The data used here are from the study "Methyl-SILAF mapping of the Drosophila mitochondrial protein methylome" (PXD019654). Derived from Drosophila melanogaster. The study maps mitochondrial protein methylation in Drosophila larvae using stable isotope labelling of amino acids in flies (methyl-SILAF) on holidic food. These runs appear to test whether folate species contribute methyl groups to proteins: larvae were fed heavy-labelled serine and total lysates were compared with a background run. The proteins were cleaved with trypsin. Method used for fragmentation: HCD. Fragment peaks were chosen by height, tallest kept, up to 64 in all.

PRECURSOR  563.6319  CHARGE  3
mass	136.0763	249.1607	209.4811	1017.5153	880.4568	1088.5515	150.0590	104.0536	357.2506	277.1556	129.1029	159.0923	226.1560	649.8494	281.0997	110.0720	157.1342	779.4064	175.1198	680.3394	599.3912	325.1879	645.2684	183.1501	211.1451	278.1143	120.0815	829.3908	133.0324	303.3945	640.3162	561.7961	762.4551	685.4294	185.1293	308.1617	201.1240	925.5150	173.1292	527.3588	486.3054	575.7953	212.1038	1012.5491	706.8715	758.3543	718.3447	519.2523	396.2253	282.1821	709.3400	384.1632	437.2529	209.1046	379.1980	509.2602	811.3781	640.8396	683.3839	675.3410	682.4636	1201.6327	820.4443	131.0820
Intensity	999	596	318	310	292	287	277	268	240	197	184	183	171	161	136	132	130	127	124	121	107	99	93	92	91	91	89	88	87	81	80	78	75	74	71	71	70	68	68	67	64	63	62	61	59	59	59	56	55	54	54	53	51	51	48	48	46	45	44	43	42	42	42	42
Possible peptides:
- LYNPLAHTVNEYVR (confidence 0.99)
Molecular formula: C77H117N21O22; Precursor mass error: +3.4 ppm; Intensity explained: 56%; Cleavages seen: 10 of 13; Protein: Alpha-mannosidase (LManII, Q8IPB7); Specificity: one end was not made by the enzyme; Order taken from the database: L1-Y2, N10-E11, Y12-V13
Peak labels:
| m/z | ion |
|---|---|
| 110.0720 | immonium H |
| 136.0763 | immonium Y |
| 157.1342 | int. LA-CO |
| 173.1292 | int. TV-CO |
| 175.1198 | y1 |
| 183.1501 | int. PL-CO |
| 185.1293 | int. LA |
| 201.1240 | int. TV |
| 209.1046 | int. AH |
| 211.1451 | int. PL |
| 212.1038 | int. NP |
| 249.1607 | a2 |
| 277.1556 | b2 |
| 278.1143 | int. YN |
| 282.1821 | int. PLA |
| 325.1879 | int. NPL |
| 396.2253 | int. NPLA |
| 437.2529 | y3 |
| 509.2602 | y8++ |
| 640.8396 | y11-H2O++ |
| 649.8494 | y11++ |
| 680.3394 | y5 |
| 706.8715 | y12++ |
| 779.4064 | y6 |
| 880.4568 | y7 |
| 1017.5153 | y8 |
| 1088.5515 | y9 |
| 1201.6327 | y10 |